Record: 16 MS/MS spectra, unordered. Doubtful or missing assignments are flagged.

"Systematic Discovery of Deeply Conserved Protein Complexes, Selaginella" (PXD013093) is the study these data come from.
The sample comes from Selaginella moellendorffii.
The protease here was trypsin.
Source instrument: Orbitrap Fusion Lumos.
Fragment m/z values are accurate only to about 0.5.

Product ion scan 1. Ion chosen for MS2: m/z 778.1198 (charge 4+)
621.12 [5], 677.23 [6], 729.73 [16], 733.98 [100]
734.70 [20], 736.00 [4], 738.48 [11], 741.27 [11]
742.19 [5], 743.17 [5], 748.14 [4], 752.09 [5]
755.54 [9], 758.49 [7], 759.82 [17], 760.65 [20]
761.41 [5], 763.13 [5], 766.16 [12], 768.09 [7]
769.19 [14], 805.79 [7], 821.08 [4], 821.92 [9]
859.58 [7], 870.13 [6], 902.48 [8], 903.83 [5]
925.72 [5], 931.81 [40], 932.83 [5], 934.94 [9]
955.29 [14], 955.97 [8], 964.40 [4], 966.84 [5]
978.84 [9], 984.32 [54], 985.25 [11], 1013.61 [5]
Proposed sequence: ASSASEDIHENVEEEQTNVAVLHEVSQR isolated at M+2 [more likely than not]
Annotated peaks: 984.32 -> y17^2+; 755.54 -> y6; 934.94 -> y16^2+

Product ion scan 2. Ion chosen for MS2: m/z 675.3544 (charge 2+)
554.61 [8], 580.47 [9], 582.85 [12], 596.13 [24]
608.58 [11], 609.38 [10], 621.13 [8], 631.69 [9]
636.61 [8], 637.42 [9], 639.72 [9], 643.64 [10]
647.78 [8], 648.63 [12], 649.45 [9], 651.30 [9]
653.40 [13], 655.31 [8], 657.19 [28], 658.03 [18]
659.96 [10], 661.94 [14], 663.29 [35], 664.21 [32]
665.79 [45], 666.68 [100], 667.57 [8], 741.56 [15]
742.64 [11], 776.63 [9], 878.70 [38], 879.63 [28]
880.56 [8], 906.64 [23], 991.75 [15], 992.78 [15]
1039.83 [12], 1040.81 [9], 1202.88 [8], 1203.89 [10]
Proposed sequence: SAAQLHAAFAAYK isolated at M+1 [almost certain]
Annotated peaks: 665.79 -> p-H2O^2+; 878.70 -> y8; 596.13 -> y11^2+; 991.75 -> y9; 741.56 -> y7; 1039.83 -> b11; 608.58 -> b6; 631.69 -> y12^2+; 1040.81 -> b11 13C; 1202.88 -> b12

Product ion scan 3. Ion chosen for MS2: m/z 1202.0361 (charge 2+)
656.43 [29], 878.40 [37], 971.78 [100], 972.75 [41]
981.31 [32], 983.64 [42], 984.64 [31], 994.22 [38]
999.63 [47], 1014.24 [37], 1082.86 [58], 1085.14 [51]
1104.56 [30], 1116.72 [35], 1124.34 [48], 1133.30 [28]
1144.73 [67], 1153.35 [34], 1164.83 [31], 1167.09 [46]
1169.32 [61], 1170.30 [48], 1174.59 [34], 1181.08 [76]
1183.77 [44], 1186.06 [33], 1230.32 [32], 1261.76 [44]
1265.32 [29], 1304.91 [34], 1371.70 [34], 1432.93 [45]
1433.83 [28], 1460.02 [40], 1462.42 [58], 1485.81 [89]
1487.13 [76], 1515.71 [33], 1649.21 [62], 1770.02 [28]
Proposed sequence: VYDYDVYN(deam)DLGNPDNDIELR [about even] / VYDYDVYNDLGN(deam)PDNDIELR [less likely]
Annotated peaks (top candidate): 971.78 -> y8; 1485.81 -> y13; 1649.21 -> y14; 1432.93 -> b12; 1261.76 -> b10; 972.75 -> y8 13C; 656.43 -> b5; 1433.83 -> b12 13C

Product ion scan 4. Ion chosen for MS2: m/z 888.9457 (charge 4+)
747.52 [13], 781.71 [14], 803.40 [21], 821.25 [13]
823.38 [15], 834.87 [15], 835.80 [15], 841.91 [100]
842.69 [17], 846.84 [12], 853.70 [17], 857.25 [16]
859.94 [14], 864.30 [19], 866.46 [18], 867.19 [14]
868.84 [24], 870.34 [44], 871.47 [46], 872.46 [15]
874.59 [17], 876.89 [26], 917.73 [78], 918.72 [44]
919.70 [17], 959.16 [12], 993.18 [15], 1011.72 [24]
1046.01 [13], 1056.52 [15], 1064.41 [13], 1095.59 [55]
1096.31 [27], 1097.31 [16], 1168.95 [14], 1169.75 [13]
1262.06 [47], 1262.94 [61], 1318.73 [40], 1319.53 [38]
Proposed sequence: VESGTGTVGISDHAQHELGDVVFADLPEIGSSVTK isolated at M+1 [less likely] / VESGTGTVGISDHAQ(deam)HELGDVVFADLPEIGSSVTK [less likely]
Annotated peaks (top candidate): 917.73 -> y9; 1262.06 -> b25^2+; 918.72 -> y9 13C; 803.40 -> y8-NH3 or b24^3+; 853.70 -> b17^2+; 781.71 -> y15^2+; 1168.95 -> b23^2+

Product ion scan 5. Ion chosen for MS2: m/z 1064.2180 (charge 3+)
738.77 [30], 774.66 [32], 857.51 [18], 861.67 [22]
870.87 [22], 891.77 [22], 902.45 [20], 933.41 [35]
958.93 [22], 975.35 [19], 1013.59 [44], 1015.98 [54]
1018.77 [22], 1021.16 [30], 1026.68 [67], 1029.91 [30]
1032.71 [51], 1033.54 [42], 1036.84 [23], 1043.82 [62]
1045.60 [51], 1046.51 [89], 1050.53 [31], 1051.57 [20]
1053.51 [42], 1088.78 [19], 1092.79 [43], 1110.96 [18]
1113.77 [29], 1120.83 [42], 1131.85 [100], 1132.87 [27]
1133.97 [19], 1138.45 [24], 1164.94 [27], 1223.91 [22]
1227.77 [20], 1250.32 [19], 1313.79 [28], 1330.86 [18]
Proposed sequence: unknown

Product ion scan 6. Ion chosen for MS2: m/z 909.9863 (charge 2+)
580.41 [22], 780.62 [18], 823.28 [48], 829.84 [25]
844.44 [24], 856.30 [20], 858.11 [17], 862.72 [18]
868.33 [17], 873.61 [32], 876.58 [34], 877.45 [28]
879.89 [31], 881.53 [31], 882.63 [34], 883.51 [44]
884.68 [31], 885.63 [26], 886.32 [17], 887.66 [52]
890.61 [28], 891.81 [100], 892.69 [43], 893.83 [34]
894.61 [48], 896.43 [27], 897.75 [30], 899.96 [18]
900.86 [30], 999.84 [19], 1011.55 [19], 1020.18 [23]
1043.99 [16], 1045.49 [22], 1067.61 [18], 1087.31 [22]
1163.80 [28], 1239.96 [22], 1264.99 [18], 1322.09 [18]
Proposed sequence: SSPLLGTGGPTAEAPPAAPK [about even]
Annotated peaks: 823.28 -> y18^2+; 1163.80 -> y13; 580.41 -> y6; 1239.96 -> b14; 1264.99 -> y14; 780.62 -> y8

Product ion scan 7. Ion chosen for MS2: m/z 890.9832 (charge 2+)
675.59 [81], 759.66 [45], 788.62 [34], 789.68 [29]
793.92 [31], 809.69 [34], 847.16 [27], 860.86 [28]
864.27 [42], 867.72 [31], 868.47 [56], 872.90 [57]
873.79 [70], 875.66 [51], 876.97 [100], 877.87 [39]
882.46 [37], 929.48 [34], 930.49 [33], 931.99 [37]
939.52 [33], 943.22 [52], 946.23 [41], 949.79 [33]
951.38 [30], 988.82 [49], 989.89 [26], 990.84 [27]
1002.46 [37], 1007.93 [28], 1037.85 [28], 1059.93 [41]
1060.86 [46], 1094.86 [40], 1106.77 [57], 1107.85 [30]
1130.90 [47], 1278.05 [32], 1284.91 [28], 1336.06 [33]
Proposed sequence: VAM(diox)IGFAASLLGEAITGK [less likely]
Annotated peaks: 675.59 -> y7; 1106.77 -> b11; 988.82 -> y10; 1130.90 -> y12; 1059.93 -> y11; 882.46 -> p-H2O^2+; 788.62 -> y8; 1278.05 -> y13; 1107.85 -> b11 13C; 989.89 -> y10 13C

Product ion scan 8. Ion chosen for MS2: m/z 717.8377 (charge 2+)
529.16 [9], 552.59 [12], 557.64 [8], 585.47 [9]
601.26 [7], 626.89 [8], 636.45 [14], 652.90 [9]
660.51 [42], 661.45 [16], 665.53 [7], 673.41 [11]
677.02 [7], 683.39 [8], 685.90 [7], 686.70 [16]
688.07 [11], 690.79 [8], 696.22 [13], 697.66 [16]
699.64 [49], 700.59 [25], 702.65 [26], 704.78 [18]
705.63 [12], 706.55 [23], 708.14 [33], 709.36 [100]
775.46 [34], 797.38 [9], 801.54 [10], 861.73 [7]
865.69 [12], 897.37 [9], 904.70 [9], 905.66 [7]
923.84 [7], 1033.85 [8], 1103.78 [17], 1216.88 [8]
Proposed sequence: LW(diox)QAEDPGAM(ox)LR [about even]
Annotated peaks: 660.51 -> y6 or b5; 775.46 -> y7 or b6; 1103.78 -> y10; 552.59 -> y10^2+; 904.70 -> y8

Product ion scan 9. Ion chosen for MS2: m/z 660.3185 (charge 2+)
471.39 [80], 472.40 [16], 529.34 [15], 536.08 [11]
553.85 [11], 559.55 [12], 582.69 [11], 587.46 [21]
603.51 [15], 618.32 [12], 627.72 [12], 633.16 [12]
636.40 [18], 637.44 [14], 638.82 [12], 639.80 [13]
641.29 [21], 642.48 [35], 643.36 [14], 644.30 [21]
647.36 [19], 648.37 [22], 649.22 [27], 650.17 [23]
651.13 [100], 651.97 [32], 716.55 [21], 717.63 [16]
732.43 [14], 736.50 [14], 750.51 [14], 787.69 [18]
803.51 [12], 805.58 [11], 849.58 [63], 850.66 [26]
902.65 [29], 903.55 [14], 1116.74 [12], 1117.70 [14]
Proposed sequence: AMDVDAEAQAGLK isolated at M+1 [almost certain]
Annotated peaks: 651.13 -> p-H2O^2+; 902.65 -> y9; 716.55 -> y7; 587.46 -> y6; 787.69 -> y8; 603.51 -> b6; 903.55 -> y9 13C; 732.43 -> b7; 1116.74 -> y11; 803.51 -> b8

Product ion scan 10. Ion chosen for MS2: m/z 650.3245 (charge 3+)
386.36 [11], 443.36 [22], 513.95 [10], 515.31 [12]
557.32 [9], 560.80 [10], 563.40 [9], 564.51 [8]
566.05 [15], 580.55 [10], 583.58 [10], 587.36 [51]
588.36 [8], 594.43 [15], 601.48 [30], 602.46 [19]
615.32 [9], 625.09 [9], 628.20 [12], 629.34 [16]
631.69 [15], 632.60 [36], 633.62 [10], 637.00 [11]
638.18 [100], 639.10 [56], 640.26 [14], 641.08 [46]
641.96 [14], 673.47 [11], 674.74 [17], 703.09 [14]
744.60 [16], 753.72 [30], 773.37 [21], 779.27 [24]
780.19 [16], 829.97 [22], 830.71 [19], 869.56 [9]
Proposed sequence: YAQDNQISLSGVAGTGPGGR isolated at M+1 [about even]
Annotated peaks: 601.48 -> y7; 443.36 -> y5; 830.71 -> b17^2+; 703.09 -> b14^2+; 386.36 -> y4 or y9^2+; 560.80 -> b10^2+

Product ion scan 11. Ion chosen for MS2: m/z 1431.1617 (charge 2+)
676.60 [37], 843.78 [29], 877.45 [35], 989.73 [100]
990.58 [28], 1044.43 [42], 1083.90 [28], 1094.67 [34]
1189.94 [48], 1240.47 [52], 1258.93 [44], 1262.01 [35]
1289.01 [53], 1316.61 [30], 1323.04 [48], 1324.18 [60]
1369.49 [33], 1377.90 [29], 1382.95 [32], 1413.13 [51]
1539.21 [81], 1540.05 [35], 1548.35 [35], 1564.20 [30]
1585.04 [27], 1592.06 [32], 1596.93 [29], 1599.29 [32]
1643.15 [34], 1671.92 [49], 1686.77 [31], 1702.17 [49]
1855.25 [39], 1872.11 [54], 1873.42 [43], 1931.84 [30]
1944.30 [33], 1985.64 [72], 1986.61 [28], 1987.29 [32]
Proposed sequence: NDDEDAKEELYSYVTVAELPAEGFR isolated at M+1 [highly likely]
Organism: Selaginella moellendorffii
Annotated peaks: 989.73 -> y9; 1539.21 -> y14; 1872.11 -> b16; 1289.01 -> y12; 1671.92 -> b14; 1702.17 -> y15; 1189.94 -> y11; 1258.93 -> y22^2+; 676.60 -> y6; 1540.05 -> y14 13C; 1944.30 -> y17; 1316.61 -> y23^2+; 990.58 -> y9 13C

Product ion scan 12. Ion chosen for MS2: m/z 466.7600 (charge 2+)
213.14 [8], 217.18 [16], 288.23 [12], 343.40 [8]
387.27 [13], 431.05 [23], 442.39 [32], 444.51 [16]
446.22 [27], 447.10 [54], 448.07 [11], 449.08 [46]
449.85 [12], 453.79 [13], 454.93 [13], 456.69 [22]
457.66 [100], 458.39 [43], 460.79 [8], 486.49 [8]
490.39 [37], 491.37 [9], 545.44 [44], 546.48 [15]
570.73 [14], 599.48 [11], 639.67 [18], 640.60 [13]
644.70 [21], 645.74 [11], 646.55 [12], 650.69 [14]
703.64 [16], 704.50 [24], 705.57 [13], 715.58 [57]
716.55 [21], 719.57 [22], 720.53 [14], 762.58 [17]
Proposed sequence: SEAVVIDAK isolated at M+1 [almost certain]
Annotated peaks: 457.66 -> p-H2O^2+; 715.58 -> y7; 545.44 -> y5; 446.22 -> y4; 716.55 -> y7 13C; 217.18 -> b2; 546.48 -> y5 13C; 387.27 -> b4; 288.23 -> b3; 599.48 -> b6; 486.49 -> b5

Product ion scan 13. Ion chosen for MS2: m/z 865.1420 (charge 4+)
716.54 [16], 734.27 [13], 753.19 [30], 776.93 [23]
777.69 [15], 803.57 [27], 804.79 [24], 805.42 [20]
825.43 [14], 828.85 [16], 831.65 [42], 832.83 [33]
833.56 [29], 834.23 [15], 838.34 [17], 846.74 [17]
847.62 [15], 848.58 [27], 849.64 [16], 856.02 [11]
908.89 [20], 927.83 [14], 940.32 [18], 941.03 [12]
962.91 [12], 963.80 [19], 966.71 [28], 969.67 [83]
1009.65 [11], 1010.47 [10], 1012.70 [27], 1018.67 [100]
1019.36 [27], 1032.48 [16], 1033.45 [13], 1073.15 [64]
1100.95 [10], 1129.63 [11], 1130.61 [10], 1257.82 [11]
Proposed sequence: GALYFSGEHTHEHYNGYVHGAYYSGIDAANR isolated at M+1 [about even] / GALYFSGEHTHEHYN(deam)GYVHGAYYSGIDAANR [less likely]
Annotated peaks (top candidate): 753.19 -> y20^3+ or b20^3+; 966.71 -> y9; 803.57 -> y8; 716.54 -> y7; 825.43 -> b8; 734.27 -> b13^2+ or b19^3+; 1129.63 -> y10; 1257.82 -> y12; 1100.95 -> b19^2+

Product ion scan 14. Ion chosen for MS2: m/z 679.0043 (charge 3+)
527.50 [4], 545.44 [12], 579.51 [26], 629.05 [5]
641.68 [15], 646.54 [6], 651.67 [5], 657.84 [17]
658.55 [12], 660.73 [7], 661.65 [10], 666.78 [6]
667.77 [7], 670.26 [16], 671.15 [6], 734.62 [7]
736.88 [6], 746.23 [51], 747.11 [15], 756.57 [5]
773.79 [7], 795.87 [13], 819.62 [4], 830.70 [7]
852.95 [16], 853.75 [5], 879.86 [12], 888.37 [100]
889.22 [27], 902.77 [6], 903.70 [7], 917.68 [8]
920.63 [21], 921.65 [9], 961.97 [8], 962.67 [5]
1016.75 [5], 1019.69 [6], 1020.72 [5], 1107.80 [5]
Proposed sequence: IM(ox)ANVPGW(diox)VVGESVYHTK [less likely]
Annotated peaks: 888.37 -> y16^2+; 746.23 -> y13^2+; 920.63 -> y8; 641.68 -> y17^3+; 795.87 -> y14^2+; 545.44 -> b5; 921.65 -> y8 13C; 917.68 -> b8; 734.62 -> y6; 1019.69 -> y9; 1016.75 -> b9; 651.67 -> b12^2+; 1020.72 -> y9 13C; 527.50 -> b5-H2O

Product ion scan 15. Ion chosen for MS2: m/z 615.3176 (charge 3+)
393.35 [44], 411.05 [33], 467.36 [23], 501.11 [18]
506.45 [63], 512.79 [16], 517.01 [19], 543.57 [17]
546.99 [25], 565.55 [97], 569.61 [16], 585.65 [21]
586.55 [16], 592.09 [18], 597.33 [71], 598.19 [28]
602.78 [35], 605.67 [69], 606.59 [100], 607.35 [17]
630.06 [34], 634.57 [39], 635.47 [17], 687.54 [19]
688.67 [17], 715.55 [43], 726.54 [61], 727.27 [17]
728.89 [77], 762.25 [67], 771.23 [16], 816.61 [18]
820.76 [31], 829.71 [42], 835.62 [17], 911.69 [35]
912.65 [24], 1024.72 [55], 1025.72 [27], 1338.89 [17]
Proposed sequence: GEN(deam)GNLEPVLWQLAFR [more likely than not] / GENGN(deam)LEPVLWQLAFR [less likely]
Annotated peaks (top candidate): 565.55 -> y9^2+; 762.25 -> b14^2+; 506.45 -> y4; 726.54 -> b13^2+; 1024.72 -> b10; 393.35 -> y3; 715.55 -> b7; 829.71 -> y14^2+; 634.57 -> y5; 911.69 -> b9; 630.06 -> y10^2+; 411.05 -> y6^2+; 820.76 -> y6; 1025.72 -> b10 13C; 912.65 -> b9 13C; 467.36 -> y7^2+; 517.01 -> y8^2+; 687.54 -> a7; 1338.89 -> b12; 835.62 -> b15^2+; 635.47 -> y5 13C; 512.79 -> b10^2+

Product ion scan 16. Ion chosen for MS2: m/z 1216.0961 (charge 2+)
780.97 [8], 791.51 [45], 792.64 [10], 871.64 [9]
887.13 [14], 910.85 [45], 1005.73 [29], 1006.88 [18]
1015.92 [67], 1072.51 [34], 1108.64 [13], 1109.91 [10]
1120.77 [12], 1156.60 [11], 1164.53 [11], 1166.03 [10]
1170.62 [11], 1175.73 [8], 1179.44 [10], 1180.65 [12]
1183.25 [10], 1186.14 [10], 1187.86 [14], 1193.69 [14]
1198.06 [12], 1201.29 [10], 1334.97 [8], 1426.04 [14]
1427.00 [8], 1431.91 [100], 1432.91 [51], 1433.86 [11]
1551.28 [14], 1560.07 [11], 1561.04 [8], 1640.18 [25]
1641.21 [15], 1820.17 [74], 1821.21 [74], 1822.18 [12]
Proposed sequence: TGEIPIPYKPDVDVDSVEWDR isolated at M+1 [highly likely]
Annotated peaks: 1431.91 -> y12; 1820.17 -> y15; 1821.21 -> y15 13C; 1015.92 -> y17^2+; 1432.91 -> y12 13C; 910.85 -> y15^2+; 791.51 -> y6; 1072.51 -> y18^2+; 1005.73 -> y8; 1640.18 -> b15; 1006.88 -> y8 13C; 1641.21 -> b15 13C; 1426.04 -> b13; 1120.77 -> y9; 1560.07 -> y13; 792.64 -> y6 13C; 871.64 -> b8; 1427.00 -> b13 13C; 1334.97 -> y11; 1561.04 -> y13 13C